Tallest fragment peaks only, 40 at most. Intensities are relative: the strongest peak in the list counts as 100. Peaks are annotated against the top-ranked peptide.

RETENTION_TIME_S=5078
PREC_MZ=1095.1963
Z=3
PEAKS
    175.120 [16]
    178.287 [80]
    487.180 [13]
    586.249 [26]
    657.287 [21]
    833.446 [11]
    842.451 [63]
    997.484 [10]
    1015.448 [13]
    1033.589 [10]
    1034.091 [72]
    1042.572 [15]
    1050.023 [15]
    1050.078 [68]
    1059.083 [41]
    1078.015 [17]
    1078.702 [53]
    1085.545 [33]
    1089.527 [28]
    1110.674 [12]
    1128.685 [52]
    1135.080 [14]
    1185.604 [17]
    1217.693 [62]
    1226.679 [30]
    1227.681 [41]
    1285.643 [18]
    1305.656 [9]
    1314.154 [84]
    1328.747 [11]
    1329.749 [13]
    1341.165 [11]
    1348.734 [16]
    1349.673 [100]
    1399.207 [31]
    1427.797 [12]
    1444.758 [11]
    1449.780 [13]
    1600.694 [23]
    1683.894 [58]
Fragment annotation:
- y1 +R, 175.120
- y11, 1217.693
- y12 +M, 1348.734
- y13 +T, 1449.780
- y15 +PH, 1683.894
- y15²⁺, 842.451
- y18²⁺ +NWD, 1050.023
- y19²⁺ +A, 1085.545
- y20²⁺ +V, 1135.080
- y21²⁺ +T, 1185.604
- y23²⁺ +GE(me), 1285.643
- y24²⁺ +G, 1314.154
- y25²⁺ +A, 1349.673
- y26²⁺ +V, 1399.207
- b5, 487.180
- b6 +V, 586.249
- b7 +A, 657.287
- b16, 1600.694
- y15-H2O²⁺, 833.446
- y25-NH3²⁺, 1341.165
- prec-NH3³⁺, 1089.527
Best hit: GDGEQVAGGE(me)TVANWDPHTMPVITE(me)VSGFVR (0.40)

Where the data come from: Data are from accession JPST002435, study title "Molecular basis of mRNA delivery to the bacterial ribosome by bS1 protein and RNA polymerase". The specimen is from Escherichia coli. Conditions of this sample: fraction: peptide SEC fraction 7. The digesting enzyme was trypsin. The fragmentation method was HCD, and the measurements were made on Orbitrap Fusion Lumos.